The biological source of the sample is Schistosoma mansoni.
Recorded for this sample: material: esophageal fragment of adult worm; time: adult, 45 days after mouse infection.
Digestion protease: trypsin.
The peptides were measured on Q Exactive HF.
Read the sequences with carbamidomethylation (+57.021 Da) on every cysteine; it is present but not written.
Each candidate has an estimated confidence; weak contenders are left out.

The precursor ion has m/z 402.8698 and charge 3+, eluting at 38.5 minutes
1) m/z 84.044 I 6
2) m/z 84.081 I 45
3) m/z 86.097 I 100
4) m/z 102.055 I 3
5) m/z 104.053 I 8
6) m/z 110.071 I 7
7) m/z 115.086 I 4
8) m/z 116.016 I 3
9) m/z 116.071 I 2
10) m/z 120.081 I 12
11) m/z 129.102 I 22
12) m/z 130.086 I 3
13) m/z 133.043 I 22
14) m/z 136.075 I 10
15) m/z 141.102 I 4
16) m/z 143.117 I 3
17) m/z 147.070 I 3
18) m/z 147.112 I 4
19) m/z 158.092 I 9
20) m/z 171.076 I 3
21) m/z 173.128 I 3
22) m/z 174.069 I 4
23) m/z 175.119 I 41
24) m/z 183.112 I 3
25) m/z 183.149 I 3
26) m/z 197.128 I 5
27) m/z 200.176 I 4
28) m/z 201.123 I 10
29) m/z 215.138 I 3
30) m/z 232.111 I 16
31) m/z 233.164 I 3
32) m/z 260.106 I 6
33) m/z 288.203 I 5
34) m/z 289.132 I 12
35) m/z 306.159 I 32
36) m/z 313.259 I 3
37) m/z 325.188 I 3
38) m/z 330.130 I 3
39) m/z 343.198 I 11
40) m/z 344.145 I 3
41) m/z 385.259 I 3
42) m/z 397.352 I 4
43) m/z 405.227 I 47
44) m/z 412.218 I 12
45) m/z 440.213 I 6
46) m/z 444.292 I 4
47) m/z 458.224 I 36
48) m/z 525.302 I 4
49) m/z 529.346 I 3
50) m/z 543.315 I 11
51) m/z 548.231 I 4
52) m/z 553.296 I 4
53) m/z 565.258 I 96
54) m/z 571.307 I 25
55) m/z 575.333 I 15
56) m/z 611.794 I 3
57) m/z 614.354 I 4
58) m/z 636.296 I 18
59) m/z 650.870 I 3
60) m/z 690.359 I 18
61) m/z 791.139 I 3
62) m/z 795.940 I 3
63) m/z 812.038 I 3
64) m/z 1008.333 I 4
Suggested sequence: KVDDLACVMR
Assignment confidence: 0.99
Precursor error: -1.7 ppm; Matched intensity: 72%; Protein: Putative amidase (A0A3Q0KBP6); Taxon: Schistosoma mansoni; Observed mass: 1205.588 Da; Order not shown by the fragments: K1-D3
Assignments: 84.08 = imm K-NH3; 86.10 = imm L/I; 104.05 = imm M; 133.04 = imm C(cam); 158.09 = y(1)-NH3; 175.12 = y(1); 200.18 = a(2); 232.11 = CV-CO internal; 260.11 = CV internal; 289.13 = y(2)-NH3; 306.16 = y(2); 325.19 = b(3)-H2O; 330.13 = VDD internal; 343.20 = b(3); 344.15 = DDL internal; 405.23 = y(3); 440.21 = b(4)-H2O; 458.22 = b(4); 543.32 = a(5); 548.23 = y(4)-NH3; 553.30 = b(5)-H2O; 565.26 = y(4); 571.31 = b(5); 636.30 = y(5)